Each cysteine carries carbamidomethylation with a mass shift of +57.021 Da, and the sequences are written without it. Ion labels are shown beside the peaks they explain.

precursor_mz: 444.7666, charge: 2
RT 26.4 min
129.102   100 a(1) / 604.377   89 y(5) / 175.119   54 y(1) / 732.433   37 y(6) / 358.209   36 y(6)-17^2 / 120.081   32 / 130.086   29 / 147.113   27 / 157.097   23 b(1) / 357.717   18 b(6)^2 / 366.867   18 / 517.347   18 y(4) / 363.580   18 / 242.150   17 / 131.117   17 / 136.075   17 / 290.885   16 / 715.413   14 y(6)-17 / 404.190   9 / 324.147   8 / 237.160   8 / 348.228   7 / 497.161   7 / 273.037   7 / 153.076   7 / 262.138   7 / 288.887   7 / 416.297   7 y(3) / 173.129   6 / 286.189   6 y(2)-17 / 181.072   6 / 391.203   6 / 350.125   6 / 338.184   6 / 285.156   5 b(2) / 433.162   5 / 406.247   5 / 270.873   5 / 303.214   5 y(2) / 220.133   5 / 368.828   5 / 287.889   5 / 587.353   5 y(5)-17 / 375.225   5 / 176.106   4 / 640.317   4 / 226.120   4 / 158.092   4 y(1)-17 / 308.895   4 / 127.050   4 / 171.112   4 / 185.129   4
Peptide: (carb)-LQSTLKR
Match probability: 90%
Theoretical neutral mass: 887.5189 Da
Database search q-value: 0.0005

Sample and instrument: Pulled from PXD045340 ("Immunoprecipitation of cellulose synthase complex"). The sample was prepared from Arabidopsis thaliana. The sample: material: seedlings; genotype: expressing LTi6b-GFP; treatment: control bait LTi6b-GFP; time: 10 days old; extract: GFP-Trap immunoprecipitation, on-bead trypsin digest. enzyme=trypsin. Precursors were fragmented using HCD; instrument: Q Exactive.